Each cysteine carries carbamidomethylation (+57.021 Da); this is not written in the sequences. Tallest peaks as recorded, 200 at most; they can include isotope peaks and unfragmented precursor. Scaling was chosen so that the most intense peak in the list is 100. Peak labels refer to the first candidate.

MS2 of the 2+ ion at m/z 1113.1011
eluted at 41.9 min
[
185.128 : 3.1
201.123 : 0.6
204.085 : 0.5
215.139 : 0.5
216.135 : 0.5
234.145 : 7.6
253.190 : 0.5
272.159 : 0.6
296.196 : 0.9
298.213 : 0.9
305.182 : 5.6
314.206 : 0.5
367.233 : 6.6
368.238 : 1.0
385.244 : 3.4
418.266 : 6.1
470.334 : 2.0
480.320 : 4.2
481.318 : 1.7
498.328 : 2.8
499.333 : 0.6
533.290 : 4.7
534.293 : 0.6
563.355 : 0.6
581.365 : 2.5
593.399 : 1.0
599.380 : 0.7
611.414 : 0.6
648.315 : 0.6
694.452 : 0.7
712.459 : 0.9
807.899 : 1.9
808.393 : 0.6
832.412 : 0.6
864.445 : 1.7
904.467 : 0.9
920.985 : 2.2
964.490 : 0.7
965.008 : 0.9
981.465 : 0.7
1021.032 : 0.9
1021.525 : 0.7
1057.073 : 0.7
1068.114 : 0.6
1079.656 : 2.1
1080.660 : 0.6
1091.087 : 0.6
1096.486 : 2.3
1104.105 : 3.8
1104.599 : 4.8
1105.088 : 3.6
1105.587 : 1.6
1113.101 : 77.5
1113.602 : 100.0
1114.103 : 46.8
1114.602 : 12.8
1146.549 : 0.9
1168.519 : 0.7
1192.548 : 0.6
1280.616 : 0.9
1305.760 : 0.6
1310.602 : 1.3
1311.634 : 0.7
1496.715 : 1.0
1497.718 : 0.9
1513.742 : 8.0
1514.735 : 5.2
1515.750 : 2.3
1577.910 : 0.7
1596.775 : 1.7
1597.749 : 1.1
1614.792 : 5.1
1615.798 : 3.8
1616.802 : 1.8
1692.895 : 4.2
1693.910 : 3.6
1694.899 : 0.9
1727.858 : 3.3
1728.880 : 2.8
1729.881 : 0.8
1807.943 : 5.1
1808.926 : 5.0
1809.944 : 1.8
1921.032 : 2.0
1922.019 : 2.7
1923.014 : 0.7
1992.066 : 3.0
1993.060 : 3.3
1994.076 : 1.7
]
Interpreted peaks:
- 234.15: y2 +SK
- 305.18: y3 +A
- 418.27: y4 +L
- 533.29: y5 +D
- 648.32: y6 +D
- 1146.55: y10
- 1513.74: y13 +PNR
- 1614.79: y14 +T
- 807.90: y14++
- 1727.86: y15 +I
- 864.45: y15++
- 920.99: y16++ +I
- 964.49: y17++ +S
- 1021.03: y18++ +L
- 185.13: b2 +LA
- 298.21: b3 +L
- 385.24: b4 +S
- 498.33: b5 +I
- 611.41: b6 +I
- 712.46: b7 +T
- 1079.66: b10 +PNR
- 1577.91: b14
- 1692.90: b15 +D
- 1807.94: b16 +D
- 904.47: b16++
- 1921.03: b17 +L
- 1992.07: b18 +A
- 216.14: y2-H2O
- 1496.72: y13-NH3
- 1596.78: y14-H2O
- 1597.75: y14-NH3
- 367.23: b4-H2O
- 480.32: b5-H2O
- 593.40: b6-H2O
- 694.45: b7-H2O
- 470.33: a5
- 1104.11: precursor-H2O++
- 1113.10: precursor++
- 201.12: LS internal
- 215.14: IT internal
- 272.16: ALS internal
- 296.20: LSI-H2O internal
- 314.21: LSI internal
- 368.24: b4-H2O isotope
- 481.32: b5-H2O isotope
- 499.33: b5 isotope
- 534.29: y5 isotope
- 808.39: y14++ isotope
- 1021.53: y18++ isotope
- 1080.66: b10 isotope
- 1104.60: precursor-H2O++ isotope
- 1113.60: precursor++ isotope
- 1114.10: precursor++ 2nd isotope
- 1114.60: precursor++ 3rd isotope
- 1497.72: y13-NH3 isotope
- 1514.74: y13 isotope
- 1515.75: y13 2nd isotope
- 1615.80: y14 isotope
- 1616.80: y14 2nd isotope
- 1693.91: b15 isotope
- 1993.06: b18 isotope
- 1994.08: b18 2nd isotope
ID: LALSIITPNRPQCLDDLASK
ID confidence: 99%
Alternative assignments: n/a
Mods: only the fixed ones
Formula: C96H165N27O31S
Monoisotopic mass: 2224.1886 Da
Matched intensity: 91%
From protein: Uncharacterized protein (NEZAVI_LOCUS6972, A0A9P0H7W1)
Residues: 247-266
Measured neutral mass: 2224.188 Da
Order not shown by the fragments: L1-A2, P8-R10, P11-L14, S19-K20

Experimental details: The sample was obtained from Nezara viridula. Sample conditions: material: salivary glands; sex and stage: mature female; extract: soluble protein extract, trypsin digest. The protease here was trypsin. The mass spectrometer used for acquisition was Q Exactive Plus.